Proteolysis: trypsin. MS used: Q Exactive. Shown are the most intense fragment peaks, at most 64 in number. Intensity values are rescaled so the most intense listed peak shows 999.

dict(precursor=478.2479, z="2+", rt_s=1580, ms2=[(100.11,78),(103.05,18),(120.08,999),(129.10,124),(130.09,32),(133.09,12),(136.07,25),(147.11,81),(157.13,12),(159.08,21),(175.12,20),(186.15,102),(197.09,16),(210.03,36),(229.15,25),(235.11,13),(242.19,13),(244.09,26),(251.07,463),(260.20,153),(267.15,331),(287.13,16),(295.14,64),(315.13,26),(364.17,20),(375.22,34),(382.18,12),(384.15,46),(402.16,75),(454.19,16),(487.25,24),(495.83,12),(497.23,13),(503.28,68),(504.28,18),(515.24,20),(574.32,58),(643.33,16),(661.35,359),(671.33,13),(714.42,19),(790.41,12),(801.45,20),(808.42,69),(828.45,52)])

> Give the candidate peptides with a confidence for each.
  FFSAGADIK (confident)

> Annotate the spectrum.
120.08 immonium F; 129.10 y1-H2O+; 130.09 y1-NH3+; 147.11 y1+; 159.08 int. SA; 235.11 int. FS; 242.19 y2-H2O+; 244.09 int. GAD; 260.20 y2+; 267.15 a2+; 287.13 int. SAGA; 295.14 b2+; 315.13 int. AGAD; 364.17 b3-H2O+; 375.22 y3+; 382.18 b3+; 503.28 y5+; 574.32 y6+; 643.33 y7-H2O+; 661.35 y7+; 790.41 y8-H2O+; 808.42 y8+

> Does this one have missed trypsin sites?
No.

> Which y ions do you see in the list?
y1, y2, y3, y5, y6, y7 and y8.

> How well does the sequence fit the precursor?
m/z calculated: 478.2478. Resulting error: +0.2 ppm.

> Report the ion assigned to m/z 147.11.
The identity of the m/z 147.11 peak is y1+: the last residue (K), charge 1+.